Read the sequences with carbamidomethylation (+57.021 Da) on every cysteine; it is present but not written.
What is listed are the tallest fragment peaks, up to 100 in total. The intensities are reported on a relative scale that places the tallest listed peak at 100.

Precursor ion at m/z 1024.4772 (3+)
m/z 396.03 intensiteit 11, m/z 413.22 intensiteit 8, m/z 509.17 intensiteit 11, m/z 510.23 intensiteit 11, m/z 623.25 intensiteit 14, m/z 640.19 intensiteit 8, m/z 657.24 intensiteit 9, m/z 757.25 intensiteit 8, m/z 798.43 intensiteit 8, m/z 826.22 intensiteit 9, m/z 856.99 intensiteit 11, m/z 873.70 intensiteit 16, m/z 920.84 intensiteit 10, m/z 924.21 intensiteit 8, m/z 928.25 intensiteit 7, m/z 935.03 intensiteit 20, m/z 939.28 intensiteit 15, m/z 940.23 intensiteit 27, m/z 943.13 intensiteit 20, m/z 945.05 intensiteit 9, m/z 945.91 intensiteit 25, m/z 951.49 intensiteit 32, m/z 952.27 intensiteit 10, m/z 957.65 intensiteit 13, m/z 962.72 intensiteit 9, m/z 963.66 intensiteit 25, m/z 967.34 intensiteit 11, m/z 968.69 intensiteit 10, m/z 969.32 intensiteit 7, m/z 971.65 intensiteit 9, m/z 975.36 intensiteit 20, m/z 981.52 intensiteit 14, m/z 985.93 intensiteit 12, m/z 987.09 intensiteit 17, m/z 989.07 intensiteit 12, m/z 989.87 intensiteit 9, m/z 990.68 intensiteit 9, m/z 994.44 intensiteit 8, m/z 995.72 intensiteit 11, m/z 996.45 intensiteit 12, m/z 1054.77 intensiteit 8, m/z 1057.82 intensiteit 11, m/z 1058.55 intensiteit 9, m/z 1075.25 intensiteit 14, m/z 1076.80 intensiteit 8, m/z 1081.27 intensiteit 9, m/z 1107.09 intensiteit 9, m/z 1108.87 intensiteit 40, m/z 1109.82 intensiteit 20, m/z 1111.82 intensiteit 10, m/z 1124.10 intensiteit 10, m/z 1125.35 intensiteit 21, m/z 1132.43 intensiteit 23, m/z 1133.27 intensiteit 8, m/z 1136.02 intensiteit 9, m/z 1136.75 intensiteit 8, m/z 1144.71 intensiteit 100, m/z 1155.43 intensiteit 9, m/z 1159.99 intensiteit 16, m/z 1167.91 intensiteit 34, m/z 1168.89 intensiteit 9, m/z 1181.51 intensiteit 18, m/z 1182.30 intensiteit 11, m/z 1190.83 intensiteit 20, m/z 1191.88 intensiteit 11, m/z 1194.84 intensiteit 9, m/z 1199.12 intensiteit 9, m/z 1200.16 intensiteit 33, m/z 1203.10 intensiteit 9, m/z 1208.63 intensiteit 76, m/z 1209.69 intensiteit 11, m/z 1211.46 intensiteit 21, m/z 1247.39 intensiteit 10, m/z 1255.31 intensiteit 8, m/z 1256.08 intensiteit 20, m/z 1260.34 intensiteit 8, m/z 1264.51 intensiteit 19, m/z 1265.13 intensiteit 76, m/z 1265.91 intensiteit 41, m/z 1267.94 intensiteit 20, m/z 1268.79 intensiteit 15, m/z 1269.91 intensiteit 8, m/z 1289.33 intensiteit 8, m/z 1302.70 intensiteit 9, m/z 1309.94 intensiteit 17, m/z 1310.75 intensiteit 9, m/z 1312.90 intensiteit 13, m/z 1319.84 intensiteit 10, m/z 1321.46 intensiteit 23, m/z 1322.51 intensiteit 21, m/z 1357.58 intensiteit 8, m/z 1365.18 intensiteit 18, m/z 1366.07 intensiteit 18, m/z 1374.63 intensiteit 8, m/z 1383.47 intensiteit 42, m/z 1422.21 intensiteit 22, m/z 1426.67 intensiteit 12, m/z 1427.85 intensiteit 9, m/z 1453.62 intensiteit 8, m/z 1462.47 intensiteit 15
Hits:
* DNNSLLQATTESAKSNSKTSANASNTQSAM: 99%
Mods: none
Explained intensity: 15%
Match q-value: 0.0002
Protein: Probable ADP-ribosylation factor-binding protein C25H2.16c (SPBC25H2.16c, P87157)
Measured neutral mass: 3070.410 Da
Annotated peaks:
* 413.22 = b(4)-18
* 640.19 = b(6)-17
* 657.24 = b(6)
* 943.13 = y(19)^2
* 951.49 = b(28)^3
* 957.65 = b(9)
* 994.44 = y(10)
* 1058.55 = b(10)
* 1075.25 = b(21)^2
* 1081.27 = y(11)
* 1108.87 = y(22)^2
* 1167.91 = b(23)^2
* 1264.51 = y(25)^2
* 1321.46 = y(26)^2

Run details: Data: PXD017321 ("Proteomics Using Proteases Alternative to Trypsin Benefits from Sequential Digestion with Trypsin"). Material from Schizosaccharomyces pombe OY26 was analysed. The sample: strain: oy26; material: whole cell lysate; extract: in-gel digest with AspN. Peptides were produced with Asp-N as the protease. MS instrument: LTQ Orbitrap Elite | fragmentation: CID. MS2 resolution: low (0.5 m/z tolerance).